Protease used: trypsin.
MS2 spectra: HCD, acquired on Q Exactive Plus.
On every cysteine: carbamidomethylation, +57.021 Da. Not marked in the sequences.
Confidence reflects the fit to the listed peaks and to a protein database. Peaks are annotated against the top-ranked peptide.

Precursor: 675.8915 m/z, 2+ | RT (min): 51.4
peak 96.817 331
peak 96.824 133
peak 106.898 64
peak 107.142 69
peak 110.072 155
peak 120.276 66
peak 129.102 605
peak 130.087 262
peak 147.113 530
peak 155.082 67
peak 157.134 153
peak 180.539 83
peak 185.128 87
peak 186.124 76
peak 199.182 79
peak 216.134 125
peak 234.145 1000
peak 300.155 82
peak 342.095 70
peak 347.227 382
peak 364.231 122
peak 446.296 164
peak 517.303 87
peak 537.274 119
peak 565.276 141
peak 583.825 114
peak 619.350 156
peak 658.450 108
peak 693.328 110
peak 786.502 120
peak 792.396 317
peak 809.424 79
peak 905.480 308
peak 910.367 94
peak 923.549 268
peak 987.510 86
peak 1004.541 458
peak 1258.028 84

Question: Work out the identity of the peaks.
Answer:
- y1+ +K, 147.113
- y2+ +S, 234.145
- y3+ +L, 347.227
- y4+ +V, 446.296
- y6+ +VI, 658.450
- y7+ +Q, 786.502
- y8+ +H, 923.549
- y10++ +DQ, 583.825
- y11++ +A, 619.350
- b2+ +LA, 185.128
- b3+ +D, 300.155
- b5+ +QH, 565.276
- b6+ +Q, 693.328
- b7+ +V, 792.396
- b8+ +I, 905.480
- b9+ +V, 1004.541
- y1-H2O+, 129.102
- y1-NH3+, 130.087
- y2-H2O+, 216.134
- y9-H2O++, 517.303
- b9-NH3+, 987.510
- a2+, 157.134
- a5+, 537.274
- immonium H, 110.072

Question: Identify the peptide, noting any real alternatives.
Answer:
- LADQHQVIVLSK (99%)

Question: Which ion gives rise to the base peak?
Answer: m/z 234.145 is assigned as y2+, that is, the last 2 residues (SK), charge 1+.

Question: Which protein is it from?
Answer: L-aspartate oxidase (nadB, Q8XA23), residues 27 to 38.

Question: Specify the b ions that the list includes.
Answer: b2, b3, b5, b6, b7, b8 and b9.